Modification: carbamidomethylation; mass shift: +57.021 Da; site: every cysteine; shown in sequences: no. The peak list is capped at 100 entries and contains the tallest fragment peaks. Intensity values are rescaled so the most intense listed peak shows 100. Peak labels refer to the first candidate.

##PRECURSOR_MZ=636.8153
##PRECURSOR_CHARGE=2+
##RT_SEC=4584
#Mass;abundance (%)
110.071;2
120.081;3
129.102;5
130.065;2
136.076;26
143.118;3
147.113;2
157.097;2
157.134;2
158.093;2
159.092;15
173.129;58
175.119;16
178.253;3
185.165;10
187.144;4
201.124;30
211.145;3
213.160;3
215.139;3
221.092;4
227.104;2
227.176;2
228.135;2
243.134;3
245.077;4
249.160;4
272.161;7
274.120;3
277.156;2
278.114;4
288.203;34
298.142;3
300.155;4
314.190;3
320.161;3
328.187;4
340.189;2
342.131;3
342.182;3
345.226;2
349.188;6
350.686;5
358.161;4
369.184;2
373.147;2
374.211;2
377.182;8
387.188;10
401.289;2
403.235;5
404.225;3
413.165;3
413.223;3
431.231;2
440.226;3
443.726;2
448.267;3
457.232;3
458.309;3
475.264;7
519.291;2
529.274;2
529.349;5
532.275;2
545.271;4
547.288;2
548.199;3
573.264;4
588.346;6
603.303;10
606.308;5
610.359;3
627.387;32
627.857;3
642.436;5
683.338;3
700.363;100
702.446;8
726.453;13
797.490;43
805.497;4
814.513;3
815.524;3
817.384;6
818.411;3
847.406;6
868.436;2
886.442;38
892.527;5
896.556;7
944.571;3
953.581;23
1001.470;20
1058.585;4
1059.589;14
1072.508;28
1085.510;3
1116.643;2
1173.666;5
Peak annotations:
y1-NH3	158.093
imm. W	159.092
a2	173.129
y1	175.119
b2	201.124
int ED	245.077
b3	272.161
y2	288.203
int PAE	298.142
int LAD	300.155
y6++	350.686
int EDL	358.161
b4	387.188
y3	403.235
int PAED	413.165
y7++	443.726
y4	532.275
a5	545.271
b5	573.264
y6-NH3	683.338
y6	700.363
y7-H2O	868.436
y7	886.442
y8	1001.470
y9	1072.508
Match: SLADWPAEDLR [secure]
Elemental formula: C56H85N15O19
Precursor error: +1.1 ppm
Matched intensity: 50%
Cleavages seen: 8 of 10
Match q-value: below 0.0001
Measured neutral mass: 1271.616 Da
Order taken from the database: S1-L2, P6-A7
Probable co-eluting peptide: VGYGVAVPEIIR [z=2] - b2 157.097, b3 320.161, b4 377.182, y3 401.289, b6 547.288, y5 627.387, y6 726.453, y7 797.490, y8 896.556, y9 953.581, y10 1116.643, y11 1173.666

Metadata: Taxon: Moorella thermoacetica ATCC 39073. Sample conditions: strain: ATCC 39073. Enzyme: trypsin. Setup: Orbitrap Fusion Lumos, HCD.